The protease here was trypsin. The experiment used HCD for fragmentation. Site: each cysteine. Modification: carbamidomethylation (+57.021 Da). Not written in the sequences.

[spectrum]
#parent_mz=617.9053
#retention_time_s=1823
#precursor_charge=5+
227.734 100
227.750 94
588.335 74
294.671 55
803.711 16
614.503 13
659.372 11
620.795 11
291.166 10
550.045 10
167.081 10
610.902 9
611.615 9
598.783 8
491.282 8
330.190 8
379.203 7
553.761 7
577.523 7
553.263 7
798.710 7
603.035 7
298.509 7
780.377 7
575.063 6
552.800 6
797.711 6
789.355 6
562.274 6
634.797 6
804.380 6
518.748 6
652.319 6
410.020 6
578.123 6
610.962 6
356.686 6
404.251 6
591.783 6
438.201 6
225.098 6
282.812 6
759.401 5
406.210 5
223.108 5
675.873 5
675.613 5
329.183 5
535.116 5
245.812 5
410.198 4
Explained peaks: {"y_3 +SGK": 291.166, "y_4 +L": 404.251, "y_5 +S": 491.282, "y_6 +P": 588.335, "y_6(2+)": 294.671, "y_7 +A": 659.372, "y_7(2+)": 330.190, "b_4": 329.183, "b_6 +HW": 652.319, "b_7 +Q": 780.377, "b_9(2+) +QQ": 518.748, "b_10-18(2+)": 553.263, "b_11-18(2+)": 634.797, "precursor-17(5+)": 614.503, "b_10-18(2+) isotope": 553.761}
Proposed sequence: AAVSHWQQQSYLDSGIHSGATTTAPSLSGK - 0.90
PTMs: none
Calculated mass: 3084.4901 Da
Mass error: +0.0 ppm
Share of listed intensity explained: 35%
Bonds covered: 9 of 29
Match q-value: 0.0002
Measured neutral mass: 3084.490 Da
Residues the ladder does not order: A1-S4, H5-W6, S10-T23, S28-K30